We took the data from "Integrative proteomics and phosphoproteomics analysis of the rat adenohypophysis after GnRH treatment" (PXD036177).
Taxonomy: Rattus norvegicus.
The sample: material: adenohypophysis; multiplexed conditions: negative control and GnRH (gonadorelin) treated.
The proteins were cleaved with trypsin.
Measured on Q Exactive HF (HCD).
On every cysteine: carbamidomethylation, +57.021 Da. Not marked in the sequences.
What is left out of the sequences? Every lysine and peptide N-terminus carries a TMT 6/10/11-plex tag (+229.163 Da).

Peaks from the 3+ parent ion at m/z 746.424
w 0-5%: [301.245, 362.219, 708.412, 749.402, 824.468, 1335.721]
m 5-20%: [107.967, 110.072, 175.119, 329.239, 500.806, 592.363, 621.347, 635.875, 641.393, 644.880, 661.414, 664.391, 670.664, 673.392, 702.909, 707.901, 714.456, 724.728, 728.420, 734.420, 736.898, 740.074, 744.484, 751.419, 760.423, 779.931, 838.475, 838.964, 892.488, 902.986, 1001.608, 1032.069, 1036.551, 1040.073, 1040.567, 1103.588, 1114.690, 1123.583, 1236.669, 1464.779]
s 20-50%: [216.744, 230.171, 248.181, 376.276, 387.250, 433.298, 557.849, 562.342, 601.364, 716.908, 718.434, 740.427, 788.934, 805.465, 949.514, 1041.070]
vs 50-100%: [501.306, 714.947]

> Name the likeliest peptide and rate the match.
- KADIDLSSGSSGVEGK [0.99]

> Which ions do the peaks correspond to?
- 376.276: y1
- 433.298: y2
- 562.342: y3
- 661.414: y4
- 718.434: y5
- 805.465: y6
- 892.488: y7
- 949.514: y8
- 1036.551: y9
- 1123.583: y10
- 1236.669: y11
- 1464.779: y13
- 387.250: b3++
- 1001.608: b5
- 501.306: b5++
- 1114.690: b6
- 557.849: b6++
- 601.364: b7++
- 644.880: b8++
- 673.392: b9++
- 716.908: b10++
- 760.423: b11++
- 788.934: b12++
- 838.475: b13++
- 902.986: b14++
- 592.363: b7-H2O++
- 635.875: b8-H2O++
- 664.391: b9-H2O++
- 707.901: b10-H2O++
- 751.419: b11-H2O++
- 779.931: b12-H2O++
- 740.427: p-H2O+++
- 230.171: intact tag

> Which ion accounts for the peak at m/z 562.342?
What appears at m/z 562.342 is y3, namely the last 3 residues (EGK), charge 1+.

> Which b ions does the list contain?
b3, b5, b6, b7, b8, b9, b10, b11, b12, b13 and b14.

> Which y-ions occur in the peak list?
y1, y2, y3, y4, y5, y6, y7, y8, y9, y10, y11 and y13.